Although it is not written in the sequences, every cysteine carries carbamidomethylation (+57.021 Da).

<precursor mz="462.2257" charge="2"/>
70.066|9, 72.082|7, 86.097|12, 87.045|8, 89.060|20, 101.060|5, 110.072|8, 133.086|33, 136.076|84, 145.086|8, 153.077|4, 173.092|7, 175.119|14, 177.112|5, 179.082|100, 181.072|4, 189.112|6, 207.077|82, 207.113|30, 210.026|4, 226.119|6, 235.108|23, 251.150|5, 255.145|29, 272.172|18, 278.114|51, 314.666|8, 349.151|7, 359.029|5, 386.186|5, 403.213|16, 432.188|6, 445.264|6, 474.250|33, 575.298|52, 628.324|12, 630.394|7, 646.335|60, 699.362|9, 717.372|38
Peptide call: [Carbamyl]-YAATAMPR
How sure: probable, 90%
Alternative assignments: none
PTMs: carbamylation on the N-terminus; Formula: C39H62N12O12S; Mass error: +4.1 ppm; Share of listed intensity explained: 76%; Bond coverage: 7 of 7; Taxon: Candidatus Nitrospira; Neutral mass: 922.437 Da; Residues whose order the peaks leave open: none
Peak annotations: 70.066 = Imm-P | 136.076 = Imm-Y | 173.092 = internal AT | 175.119 = y1+ | 179.082 = a1+ | 207.077 = b1+ | 255.145 = y2-NH3+ | 272.172 = y2+ | 278.114 = b2+ | 314.666 = y6-H2O++ | 349.151 = b3+ | 386.186 = y3-NH3+ | 403.213 = y3+ | 432.188 = b4-H2O+ | 474.250 = y4+ | 575.298 = y5+ | 628.324 = y6-H2O+ | 646.335 = y6+ | 699.362 = y7-H2O+ | 717.372 = y7+

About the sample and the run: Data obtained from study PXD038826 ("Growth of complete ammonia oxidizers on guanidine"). The sample was obtained from Candidatus Nitrospira inopinata. Cleavage enzyme: trypsin. Which instrument and fragmentation? Q Exactive HF and HCD.